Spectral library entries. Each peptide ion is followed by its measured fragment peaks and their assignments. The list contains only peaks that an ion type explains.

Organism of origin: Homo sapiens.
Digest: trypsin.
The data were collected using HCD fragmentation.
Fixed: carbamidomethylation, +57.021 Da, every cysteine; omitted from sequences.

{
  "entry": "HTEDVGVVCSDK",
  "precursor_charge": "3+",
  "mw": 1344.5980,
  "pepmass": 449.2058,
  "masses": [764.361,639.270,621.261,608.267,509.203,483.183,465.174,368.153,349.172,262.141,260.107,239.114,157.097,147.113,133.043,130.086,129.102,110.071],
  "heights": [36,66,12,99,97,96,27,12,56,33,10,33,12,57,34,39,100,95],
  "ion": ["y7","b6","b6-H2O","y5","y4","b4","b4-H2O","b3","y3","y2","internal VC","b2","internal VG","y1","C(cam) immonium","y1-NH3","y1-H2O","H immonium"]
}
Confidence: secure

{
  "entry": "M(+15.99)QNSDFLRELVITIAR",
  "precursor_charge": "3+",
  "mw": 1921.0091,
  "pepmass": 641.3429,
  "masses": [1053.647,914.569,887.994,879.482,878.985,823.963,815.456,814.964,785.522,766.943,757.935,723.427,672.439,665.914,635.666,592.380,573.371,569.253,535.839,527.326,460.287,399.233,390.144,359.239,326.145,276.100,259.075,258.090,246.156,229.129,215.138,212.102,187.144,175.119,158.092,120.081],
  "heights": [5,15,11,51,9,100,23,6,12,64,3,23,50,84,5,17,94,8,16,4,60,5,5,17,5,24,21,5,9,13,8,20,6,34,8,5],
  "ion": ["y9-NH3","y8","y15 2+","y15-NH3 2+","y15-H2O 2+","y14 2+","y14-NH3 2+","y14-H2O 2+","y7","y13 2+","y13-H2O 2+","y12 2+","y6","y11 2+","precursor-NH3 3+","y10 2+","y5","b9 2+","y9 2+","y9-NH3 2+","y4","internal LRE","b3","y3","b3-CH4SO","b2","b2-NH3","b2-H2O","y2","y2-NH3","internal IT","b2-CH4SO","internal IT-CO","y1","y1-NH3","F immonium"]
}
Confidence: secure